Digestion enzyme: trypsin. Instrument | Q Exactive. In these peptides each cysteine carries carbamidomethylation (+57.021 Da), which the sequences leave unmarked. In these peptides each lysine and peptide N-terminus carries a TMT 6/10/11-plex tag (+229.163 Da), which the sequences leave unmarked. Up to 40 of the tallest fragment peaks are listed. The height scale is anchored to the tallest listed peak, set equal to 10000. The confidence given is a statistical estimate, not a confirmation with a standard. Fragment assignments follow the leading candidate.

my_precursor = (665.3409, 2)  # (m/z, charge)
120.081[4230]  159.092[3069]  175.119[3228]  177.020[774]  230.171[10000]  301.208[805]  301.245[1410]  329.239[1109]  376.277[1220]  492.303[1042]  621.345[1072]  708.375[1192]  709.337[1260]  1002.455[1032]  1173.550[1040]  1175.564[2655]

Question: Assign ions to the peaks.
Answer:
  175.119 y1 +R
  709.337 y5
  329.239 b1 +V
  492.303 b2 +Y
  621.345 b3 +E
  708.375 b4 +S
  301.245 a1
  120.081 imm. F
  159.092 imm. W
  230.171 whole tag

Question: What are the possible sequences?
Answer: VYESFNWR
Estimated confidence: 99%

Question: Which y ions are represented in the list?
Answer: y1 and y5.

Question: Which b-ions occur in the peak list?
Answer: b1, b2, b3 and b4.